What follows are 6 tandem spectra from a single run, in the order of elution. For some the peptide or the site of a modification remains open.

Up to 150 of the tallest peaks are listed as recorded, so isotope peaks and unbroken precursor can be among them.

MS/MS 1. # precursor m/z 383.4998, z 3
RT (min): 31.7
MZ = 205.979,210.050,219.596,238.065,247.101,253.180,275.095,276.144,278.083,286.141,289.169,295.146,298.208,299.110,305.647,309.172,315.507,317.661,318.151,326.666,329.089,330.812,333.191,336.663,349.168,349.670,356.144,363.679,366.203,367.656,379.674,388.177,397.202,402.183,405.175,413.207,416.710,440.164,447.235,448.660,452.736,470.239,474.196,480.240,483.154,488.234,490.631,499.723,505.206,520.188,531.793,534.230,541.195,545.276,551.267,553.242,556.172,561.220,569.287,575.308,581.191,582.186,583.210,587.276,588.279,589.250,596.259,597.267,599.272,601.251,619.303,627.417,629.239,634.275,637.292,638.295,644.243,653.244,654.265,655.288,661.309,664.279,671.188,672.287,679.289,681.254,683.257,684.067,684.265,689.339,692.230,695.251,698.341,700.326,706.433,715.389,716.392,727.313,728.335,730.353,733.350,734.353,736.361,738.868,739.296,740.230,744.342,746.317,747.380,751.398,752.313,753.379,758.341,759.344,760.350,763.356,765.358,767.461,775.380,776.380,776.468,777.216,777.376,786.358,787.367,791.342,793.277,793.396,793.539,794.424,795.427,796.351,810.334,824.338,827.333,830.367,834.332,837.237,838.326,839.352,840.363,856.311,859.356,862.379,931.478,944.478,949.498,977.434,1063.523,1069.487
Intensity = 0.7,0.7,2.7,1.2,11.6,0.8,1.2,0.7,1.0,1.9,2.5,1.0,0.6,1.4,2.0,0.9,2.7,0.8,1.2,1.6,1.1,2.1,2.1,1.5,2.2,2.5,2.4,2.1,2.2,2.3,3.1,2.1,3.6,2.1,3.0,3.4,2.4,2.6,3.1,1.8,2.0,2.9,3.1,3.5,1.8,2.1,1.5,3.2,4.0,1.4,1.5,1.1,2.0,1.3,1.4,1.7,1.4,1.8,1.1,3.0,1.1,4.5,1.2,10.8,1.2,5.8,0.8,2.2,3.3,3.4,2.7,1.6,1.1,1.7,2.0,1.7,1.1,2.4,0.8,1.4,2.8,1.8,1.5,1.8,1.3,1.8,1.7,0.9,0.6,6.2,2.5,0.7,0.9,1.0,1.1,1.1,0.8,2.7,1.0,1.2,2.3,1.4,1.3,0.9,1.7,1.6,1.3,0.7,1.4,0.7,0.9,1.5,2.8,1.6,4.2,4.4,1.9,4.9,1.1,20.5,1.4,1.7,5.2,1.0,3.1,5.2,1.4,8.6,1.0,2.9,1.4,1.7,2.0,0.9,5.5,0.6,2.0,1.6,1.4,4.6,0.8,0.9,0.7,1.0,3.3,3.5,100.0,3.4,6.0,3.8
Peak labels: nothing assigned
Peptide: unknown
Neutral mass: 1147.478 Da

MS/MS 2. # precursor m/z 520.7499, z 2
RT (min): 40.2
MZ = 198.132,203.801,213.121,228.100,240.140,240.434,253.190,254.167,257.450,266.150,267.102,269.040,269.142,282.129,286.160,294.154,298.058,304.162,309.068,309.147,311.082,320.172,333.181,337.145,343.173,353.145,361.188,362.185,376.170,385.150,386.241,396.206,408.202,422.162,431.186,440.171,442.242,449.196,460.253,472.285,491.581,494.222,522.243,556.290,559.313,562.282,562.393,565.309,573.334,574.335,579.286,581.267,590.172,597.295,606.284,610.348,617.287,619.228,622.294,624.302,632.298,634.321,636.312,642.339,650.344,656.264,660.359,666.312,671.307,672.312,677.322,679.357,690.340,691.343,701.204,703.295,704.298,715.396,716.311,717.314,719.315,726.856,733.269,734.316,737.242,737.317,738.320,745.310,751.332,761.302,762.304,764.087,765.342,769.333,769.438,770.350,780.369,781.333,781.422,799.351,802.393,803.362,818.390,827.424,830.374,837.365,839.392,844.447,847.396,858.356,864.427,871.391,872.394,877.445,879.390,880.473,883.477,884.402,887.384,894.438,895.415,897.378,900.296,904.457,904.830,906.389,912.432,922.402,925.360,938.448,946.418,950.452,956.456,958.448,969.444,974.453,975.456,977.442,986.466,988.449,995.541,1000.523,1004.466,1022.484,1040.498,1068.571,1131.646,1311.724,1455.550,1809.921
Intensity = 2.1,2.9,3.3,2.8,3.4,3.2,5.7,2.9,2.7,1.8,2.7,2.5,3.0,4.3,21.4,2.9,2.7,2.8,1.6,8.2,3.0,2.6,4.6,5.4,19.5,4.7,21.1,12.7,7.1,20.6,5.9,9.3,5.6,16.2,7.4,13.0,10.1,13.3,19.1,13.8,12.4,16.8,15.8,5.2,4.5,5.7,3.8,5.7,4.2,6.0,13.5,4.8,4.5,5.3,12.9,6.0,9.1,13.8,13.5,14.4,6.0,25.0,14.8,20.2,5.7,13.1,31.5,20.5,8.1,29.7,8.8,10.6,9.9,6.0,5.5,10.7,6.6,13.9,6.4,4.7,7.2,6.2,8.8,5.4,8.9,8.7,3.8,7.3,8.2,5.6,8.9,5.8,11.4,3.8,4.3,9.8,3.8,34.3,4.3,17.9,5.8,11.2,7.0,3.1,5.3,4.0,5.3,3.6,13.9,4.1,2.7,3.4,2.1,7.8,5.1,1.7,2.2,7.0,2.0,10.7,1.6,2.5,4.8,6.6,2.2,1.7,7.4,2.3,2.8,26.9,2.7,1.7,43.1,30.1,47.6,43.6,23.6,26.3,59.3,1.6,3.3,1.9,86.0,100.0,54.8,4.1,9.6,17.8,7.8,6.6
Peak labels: nothing assigned
Peptide: no peptide assigned
Neutral mass: 1039.485 Da

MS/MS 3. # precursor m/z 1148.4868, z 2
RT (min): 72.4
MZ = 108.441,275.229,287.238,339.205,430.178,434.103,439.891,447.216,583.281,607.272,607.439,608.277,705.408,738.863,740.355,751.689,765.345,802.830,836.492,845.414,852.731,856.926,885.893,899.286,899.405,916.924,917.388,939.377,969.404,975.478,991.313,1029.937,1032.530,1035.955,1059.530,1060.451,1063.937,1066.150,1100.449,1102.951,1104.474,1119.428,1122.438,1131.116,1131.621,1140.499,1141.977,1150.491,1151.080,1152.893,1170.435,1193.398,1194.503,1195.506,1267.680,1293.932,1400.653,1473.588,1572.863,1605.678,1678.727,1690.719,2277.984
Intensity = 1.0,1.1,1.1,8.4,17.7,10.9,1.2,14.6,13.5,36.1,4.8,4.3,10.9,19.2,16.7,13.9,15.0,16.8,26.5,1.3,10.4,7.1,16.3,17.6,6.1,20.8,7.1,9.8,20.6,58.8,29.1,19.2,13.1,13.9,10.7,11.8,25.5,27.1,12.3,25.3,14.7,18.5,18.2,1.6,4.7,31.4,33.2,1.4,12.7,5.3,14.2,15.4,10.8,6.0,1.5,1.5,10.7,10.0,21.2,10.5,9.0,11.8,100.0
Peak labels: nothing assigned
Peptide: unidentified
Neutral mass: 2294.959 Da

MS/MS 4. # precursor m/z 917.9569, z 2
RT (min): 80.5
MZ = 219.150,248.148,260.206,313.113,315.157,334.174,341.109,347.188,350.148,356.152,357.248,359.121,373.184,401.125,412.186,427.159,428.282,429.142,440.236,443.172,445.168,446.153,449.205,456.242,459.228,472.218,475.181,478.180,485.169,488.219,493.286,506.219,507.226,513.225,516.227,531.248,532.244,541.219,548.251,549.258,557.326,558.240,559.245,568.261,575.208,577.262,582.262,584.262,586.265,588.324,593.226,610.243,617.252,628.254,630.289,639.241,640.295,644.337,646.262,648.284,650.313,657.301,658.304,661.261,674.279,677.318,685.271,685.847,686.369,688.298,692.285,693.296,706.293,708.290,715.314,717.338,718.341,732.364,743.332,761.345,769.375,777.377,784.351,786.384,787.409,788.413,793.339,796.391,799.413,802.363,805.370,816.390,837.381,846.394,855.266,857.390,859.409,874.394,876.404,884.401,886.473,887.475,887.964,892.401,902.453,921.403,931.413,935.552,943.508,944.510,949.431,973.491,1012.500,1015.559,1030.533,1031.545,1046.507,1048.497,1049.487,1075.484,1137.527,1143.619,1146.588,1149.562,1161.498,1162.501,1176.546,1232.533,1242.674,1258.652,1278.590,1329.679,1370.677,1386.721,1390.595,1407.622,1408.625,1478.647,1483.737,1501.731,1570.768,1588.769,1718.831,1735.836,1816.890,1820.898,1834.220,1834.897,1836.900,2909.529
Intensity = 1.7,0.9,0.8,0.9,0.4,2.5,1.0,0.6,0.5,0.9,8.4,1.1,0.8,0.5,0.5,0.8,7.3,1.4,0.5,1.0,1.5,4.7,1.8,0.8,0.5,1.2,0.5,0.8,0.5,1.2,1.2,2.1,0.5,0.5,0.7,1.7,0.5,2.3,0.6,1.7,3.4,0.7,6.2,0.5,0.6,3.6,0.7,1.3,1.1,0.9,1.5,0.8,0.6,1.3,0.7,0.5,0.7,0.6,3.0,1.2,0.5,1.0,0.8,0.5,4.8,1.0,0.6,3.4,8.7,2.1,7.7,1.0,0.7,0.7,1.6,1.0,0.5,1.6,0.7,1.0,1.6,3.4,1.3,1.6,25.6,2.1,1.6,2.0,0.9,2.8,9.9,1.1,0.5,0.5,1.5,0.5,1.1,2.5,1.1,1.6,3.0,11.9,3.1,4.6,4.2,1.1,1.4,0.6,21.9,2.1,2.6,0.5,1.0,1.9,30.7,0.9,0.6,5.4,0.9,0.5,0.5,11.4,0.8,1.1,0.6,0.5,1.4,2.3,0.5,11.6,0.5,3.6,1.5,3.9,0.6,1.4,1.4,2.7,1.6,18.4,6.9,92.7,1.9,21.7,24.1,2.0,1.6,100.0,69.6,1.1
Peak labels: nothing assigned
Peptide: no reliable match
Neutral mass: 1833.899 Da
Part of the spectrum fits: VFSNGADLSGVTEEAPLK (2+, m/z 917.46): 334.17 -> b3, 357.25 -> y3, 557.33 -> y5, 686.37 -> y6, 943.51 -> y9, 1143.62 -> y11, 1258.65 -> y12

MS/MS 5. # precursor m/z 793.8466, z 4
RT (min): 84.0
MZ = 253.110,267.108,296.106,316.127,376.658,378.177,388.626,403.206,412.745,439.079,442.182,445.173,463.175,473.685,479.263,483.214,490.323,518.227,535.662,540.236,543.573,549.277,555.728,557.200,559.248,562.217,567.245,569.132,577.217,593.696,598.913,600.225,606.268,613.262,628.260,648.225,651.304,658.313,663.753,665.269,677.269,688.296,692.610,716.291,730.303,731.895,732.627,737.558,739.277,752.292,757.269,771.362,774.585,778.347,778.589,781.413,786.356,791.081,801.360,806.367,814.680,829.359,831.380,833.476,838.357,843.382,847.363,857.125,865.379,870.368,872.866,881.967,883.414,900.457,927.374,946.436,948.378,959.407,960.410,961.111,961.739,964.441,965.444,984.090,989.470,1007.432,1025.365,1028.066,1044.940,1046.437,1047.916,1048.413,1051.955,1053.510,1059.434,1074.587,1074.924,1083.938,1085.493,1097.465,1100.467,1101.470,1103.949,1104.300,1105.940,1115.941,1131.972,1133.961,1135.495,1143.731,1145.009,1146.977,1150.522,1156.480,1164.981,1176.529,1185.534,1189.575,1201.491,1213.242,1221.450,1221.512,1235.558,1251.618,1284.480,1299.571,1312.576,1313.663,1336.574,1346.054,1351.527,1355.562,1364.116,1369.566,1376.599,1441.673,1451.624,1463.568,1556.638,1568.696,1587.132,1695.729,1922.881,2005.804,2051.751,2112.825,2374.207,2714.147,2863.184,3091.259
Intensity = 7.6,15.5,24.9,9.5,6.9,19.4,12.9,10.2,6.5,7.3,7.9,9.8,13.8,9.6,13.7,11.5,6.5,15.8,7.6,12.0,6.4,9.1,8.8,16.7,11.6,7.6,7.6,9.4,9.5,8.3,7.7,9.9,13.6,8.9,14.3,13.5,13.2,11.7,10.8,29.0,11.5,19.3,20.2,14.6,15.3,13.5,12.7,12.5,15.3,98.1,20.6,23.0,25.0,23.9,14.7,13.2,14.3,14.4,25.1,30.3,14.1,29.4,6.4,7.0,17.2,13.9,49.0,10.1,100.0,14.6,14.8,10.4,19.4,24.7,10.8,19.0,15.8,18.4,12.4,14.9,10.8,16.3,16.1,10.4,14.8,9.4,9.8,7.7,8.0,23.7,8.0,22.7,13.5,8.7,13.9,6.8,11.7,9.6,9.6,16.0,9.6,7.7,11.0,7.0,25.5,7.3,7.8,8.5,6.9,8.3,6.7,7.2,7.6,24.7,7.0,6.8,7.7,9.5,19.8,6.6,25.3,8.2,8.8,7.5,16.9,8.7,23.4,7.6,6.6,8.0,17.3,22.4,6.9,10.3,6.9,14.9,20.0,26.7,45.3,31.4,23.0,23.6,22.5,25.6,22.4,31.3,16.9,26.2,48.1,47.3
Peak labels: nothing assigned
Peptide: unidentified
Neutral mass: 3171.357 Da

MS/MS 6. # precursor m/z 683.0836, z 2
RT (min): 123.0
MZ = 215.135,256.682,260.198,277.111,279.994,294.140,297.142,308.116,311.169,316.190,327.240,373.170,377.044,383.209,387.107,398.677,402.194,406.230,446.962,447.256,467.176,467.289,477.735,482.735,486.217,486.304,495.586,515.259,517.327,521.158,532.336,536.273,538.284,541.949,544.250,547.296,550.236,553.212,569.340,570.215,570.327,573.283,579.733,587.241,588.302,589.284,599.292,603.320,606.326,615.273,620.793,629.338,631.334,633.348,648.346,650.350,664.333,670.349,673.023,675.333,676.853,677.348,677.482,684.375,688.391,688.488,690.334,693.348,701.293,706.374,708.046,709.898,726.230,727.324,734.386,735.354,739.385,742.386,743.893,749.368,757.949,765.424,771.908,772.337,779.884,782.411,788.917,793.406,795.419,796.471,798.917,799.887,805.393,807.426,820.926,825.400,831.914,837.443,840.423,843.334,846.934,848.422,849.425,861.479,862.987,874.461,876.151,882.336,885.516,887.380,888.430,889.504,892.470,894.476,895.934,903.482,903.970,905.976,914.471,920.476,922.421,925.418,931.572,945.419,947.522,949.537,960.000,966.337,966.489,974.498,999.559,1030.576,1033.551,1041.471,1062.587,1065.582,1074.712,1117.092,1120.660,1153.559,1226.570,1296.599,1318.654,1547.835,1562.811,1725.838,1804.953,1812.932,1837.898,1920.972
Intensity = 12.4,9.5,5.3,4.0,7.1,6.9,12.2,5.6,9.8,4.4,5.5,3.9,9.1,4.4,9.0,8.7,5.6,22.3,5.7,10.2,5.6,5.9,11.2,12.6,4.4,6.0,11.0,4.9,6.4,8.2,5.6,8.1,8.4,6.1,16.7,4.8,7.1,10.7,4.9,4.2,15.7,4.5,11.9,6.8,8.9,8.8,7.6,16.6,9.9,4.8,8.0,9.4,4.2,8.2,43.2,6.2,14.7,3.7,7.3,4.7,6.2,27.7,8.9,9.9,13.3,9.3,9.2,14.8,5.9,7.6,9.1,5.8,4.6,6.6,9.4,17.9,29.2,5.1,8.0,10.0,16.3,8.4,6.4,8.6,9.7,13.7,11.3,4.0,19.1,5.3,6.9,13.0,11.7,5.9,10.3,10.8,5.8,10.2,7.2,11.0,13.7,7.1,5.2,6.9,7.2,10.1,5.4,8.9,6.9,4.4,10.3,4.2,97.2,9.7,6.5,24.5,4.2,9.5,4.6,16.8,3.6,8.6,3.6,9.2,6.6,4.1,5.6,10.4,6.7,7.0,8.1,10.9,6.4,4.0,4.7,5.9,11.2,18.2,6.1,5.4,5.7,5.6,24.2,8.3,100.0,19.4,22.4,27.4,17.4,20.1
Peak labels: nothing assigned
Peptide: no confident match
Neutral mass: 1364.153 Da

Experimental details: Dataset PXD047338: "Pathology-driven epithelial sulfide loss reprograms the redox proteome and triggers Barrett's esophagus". This sample is of Homo sapiens origin. Conditions of this sample: material: esophageal biopsy. Proteolysis: trypsin. The mass spectrometer was timsTOF Pro 2.